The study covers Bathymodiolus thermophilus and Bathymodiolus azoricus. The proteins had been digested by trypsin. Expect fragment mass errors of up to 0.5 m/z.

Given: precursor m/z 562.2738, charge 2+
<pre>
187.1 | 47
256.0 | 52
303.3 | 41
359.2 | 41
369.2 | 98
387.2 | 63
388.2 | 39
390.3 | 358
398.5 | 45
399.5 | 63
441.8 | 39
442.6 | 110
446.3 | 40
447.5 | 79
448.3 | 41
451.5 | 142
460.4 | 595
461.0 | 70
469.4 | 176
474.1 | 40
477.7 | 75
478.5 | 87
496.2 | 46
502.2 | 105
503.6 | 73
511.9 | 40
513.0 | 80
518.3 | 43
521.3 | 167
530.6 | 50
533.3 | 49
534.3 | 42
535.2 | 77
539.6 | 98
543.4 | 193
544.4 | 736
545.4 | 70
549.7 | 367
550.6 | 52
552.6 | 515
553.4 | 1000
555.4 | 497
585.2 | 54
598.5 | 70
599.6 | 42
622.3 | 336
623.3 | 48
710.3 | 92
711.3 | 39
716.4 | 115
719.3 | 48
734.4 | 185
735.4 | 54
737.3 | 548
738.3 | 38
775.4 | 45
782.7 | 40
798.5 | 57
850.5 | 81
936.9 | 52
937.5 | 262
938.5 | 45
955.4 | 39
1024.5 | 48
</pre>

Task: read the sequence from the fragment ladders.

Precursor record: m/z 562.2738 | charge 2+ | neutral mass 1122.533 Da.

y-ion ladder, read starting at the C-terminus, from H2O plus a proton (19.018):
y 390.3: +371.3 = a stretch of undetermined residues
y 521.3: +131.0 = M
y 622.3: +101.0 = T
y 737.3: +115.0 = D
y 850.5: +113.2 = L/I
y 937.5: +87.0 = S
y 1024.5: +87.0 = S
Subtract the last y ion from the whole peptide (MH+): 99.0 = V

Stepping through the b ions from the N-terminus, beginning from a proton (1.007):
b 187.1: +186.1 = a gap, perhaps W, or A + D, or E + G, or S + V
b 387.2: +200.1 = a gap, perhaps A + E, or C + P, or L/I + S, or T + V
b 502.2: +115.0 = D
b 734.4: +232.2 = a gap, perhaps C + E, or M + T
MH+ - H2O - last b ion: 371.1 = a stretch of undetermined residues

Together the steps give VSSLDTM[gap 371.3], with each open stretch written as its mass. Any L could be I.

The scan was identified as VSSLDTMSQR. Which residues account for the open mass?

The gap of 371.3 is SQR, calculated 371.192.
The peptide's calculated mass is 1122.534 Da.

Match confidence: 99%
Interpreted peaks:
y3	390.3
y4	521.3
y5	622.3
y6	737.3
y7	850.5
y8	937.5
y8 2+	469.4
y9	1024.5
b2	187.1
b4	387.2
b5	502.2
b7	734.4
y6-H2O	719.3
y8-H2O 2+	460.4
b3-H2O	256.0
b7-H2O	716.4
a4	359.2
b4-H2O or y6 2+	369.2
parent-H2O 2+	553.4
y5 iso1	623.3
b7 iso1	735.4
y6 iso1	738.3
y8 iso1	938.5